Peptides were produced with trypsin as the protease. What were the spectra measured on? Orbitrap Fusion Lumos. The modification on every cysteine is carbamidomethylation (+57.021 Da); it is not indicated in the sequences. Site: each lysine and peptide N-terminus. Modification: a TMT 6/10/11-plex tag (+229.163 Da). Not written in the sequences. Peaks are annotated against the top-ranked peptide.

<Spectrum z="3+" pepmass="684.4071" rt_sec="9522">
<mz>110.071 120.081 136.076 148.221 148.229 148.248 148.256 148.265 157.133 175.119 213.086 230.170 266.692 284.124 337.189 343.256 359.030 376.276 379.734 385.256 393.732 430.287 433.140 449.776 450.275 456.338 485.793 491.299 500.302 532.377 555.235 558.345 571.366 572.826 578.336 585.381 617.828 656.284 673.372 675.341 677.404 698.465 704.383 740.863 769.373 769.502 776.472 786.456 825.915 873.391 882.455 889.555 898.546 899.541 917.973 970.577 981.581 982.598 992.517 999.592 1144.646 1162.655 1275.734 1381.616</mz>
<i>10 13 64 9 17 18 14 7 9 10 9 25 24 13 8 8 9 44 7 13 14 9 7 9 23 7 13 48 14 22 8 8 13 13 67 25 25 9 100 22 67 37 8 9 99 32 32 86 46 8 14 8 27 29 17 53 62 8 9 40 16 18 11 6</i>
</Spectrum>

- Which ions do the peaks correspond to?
  677.404 (y4) | 578.336 (y3) | 136.076 (imm. Y) | 981.581 (b7-H2O) | 491.299 (y2) | 376.276 (y1) | 999.592 (b7) | 698.465 (b4) | 776.472 (y5) | 769.502 (b5) | 898.546 (b6) | 230.170 (intact tag) | 585.381 (b3) | 1162.655 (b8) | 1144.646 (b8-H2O) | 1275.734 (b9) | 889.555 (y6) | 343.256 (b1) | 379.734 (y5-H2O²⁺) | 456.338 (b2)

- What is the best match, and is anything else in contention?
  ILEIAETYLVVSDK
Confidence in the match: confident

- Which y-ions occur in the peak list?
  y1, y2, y3, y4, y5 and y6.

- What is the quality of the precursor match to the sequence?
  From the calculated m/z, 684.4062, an error of +1.3 ppm follows.

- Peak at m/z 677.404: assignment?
  At m/z 677.404 the ion is y4, which denotes the last 4 residues (VSDK), charge 1+.